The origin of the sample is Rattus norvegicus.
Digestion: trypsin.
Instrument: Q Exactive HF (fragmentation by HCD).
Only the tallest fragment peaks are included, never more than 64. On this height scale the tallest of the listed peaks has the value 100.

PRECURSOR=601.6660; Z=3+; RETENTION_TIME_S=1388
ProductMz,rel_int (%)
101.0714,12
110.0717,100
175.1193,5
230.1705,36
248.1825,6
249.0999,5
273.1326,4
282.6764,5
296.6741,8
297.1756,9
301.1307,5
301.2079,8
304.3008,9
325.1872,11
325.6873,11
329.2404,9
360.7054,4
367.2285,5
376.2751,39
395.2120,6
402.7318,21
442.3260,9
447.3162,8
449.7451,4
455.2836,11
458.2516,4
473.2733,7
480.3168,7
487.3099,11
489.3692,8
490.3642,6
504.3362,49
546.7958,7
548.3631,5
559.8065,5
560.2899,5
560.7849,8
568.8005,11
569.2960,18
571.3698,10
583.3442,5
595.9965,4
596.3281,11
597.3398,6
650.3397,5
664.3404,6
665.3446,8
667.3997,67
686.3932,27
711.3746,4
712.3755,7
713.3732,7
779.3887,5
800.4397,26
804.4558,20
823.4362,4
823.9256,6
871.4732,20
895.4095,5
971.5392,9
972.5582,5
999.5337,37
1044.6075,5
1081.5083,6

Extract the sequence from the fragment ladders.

Precursor record: m/z 601.6660 | charge 3+ | neutral mass 1801.976 Da.

Stepping through the y ions from the C-terminus, beginning from water plus a proton (19.018):
y1 376.2751: +357.2573 = K(+229.16)
y2 504.3362: +128.0611 = Q
y3 667.3997: +163.0635 = Y
y4 804.4558: +137.0561 = H
MH+ exceeds the last y ion by 998.53, corresponding to residues not identified by this step

b series, N-terminal end first, starting from the mass of a proton (1.007):
b1 329.2404: +328.2331 = V with the terminal +229.16
b2 442.3260: +113.0856 = L/I
b3 571.3698: +129.0438 = E
b4 686.3932: +115.0234 = D
b5 800.4397: +114.0465 = N
b6 871.4732: +71.0335 = A
b7 999.5337: +128.0605 = Q

The peptide in the match is (tmt)-VIEDNAQHYQK(tmt), at 1801.973 Da by calculation. The mass differences alone cannot distinguish L from I.

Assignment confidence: confident, 99%
Labelled peaks: 101.07 (imm(Q)), 110.07 (imm(H)), 230.17 (intact tag), 301.13 (internal HY), 325.69 (y3-NH3++), 329.24 (b1+), 376.28 (y1+), 402.73 (y4++), 442.33 (b2+), 458.25 (y5-NH3++), 487.31 (y2-NH3+), 504.34 (y2+), 560.29 (b8-NH3++), 568.80 (b8++), 571.37 (b3+), 596.00 (precursor-NH3+++), 650.34 (b9++), 667.40 (y3+), 686.39 (b4+), 800.44 (b5+), 804.46 (y4+), 871.47 (b6+), 971.54 (a7+), 999.53 (b7+)